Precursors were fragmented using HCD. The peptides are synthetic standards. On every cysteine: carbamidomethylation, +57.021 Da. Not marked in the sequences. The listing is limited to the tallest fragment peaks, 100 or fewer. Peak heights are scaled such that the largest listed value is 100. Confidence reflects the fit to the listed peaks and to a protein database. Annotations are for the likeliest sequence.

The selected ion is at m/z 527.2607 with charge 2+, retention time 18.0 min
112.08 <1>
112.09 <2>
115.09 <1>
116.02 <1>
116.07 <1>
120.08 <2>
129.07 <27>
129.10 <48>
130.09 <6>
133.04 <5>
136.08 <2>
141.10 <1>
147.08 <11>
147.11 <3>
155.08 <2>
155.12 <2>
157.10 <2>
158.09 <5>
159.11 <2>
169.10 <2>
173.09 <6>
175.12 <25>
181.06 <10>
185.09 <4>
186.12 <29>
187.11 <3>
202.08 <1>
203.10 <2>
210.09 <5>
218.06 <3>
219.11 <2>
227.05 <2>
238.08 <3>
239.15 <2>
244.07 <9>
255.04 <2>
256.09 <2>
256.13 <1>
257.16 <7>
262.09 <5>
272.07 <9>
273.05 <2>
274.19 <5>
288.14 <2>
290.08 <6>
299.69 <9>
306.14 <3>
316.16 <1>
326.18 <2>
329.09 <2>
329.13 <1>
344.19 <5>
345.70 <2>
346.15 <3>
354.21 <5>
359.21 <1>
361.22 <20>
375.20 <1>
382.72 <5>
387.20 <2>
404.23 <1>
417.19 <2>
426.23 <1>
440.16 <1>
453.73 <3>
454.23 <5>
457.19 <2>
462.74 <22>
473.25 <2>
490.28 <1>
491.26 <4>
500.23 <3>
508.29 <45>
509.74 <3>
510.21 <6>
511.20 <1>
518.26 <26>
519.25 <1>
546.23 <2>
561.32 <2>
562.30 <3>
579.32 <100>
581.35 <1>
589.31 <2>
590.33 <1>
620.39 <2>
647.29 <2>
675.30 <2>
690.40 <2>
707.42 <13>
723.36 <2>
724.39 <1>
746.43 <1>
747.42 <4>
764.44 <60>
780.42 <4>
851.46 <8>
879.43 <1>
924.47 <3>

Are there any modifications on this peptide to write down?
Modifications to report: none.

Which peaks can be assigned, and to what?
175.12 (y1 +R), 274.19 (y2 +V), 361.22 (y3 +S), 508.29 (y4 +F), 579.32 (y5 +A), 707.42 (y6 +K), 354.21 (y6(2+)), 764.44 (y7 +G), 382.72 (y7(2+)), 924.47 (y8 +C), 462.74 (y8(2+)), 290.08 (b2 +EC), 546.23 (b5 +GKA), 158.09 (y1-17), 257.16 (y2-17), 344.19 (y3-17), 490.28 (y4-18), 491.26 (y4-17), 561.32 (y5-18), 562.30 (y5-17), 690.40 (y6-17), 345.70 (y6-17(2+)), 746.43 (y7-18), 747.42 (y7-17), 453.73 (y8-18(2+)), 454.23 (y8-17(2+)), 272.07 (b2-18), 329.09 (b3-18), 457.19 (b4-18), 675.30 (b6-18), 262.09 (a2), 518.26 (p-18(2+)), 159.11 (int SV-28), 169.10 (int SV-18), 186.12 (int GK), 187.11 (int SV), 218.06 (int CG), 219.11 (int AF), 288.14 (int AFS-18), 306.14 (int AFS), 346.15 (int CGK), 404.23 (int GKAF), 417.19 (int CGKA), 112.09 (Imm-R-17), 120.08 (Imm-F), 133.04 (Imm-C(cam))

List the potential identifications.
ECGKAFSVR (99%)

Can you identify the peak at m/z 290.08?
At m/z 290.08 the ion is b2, which denotes the first 2 residues (EC), charge 1+.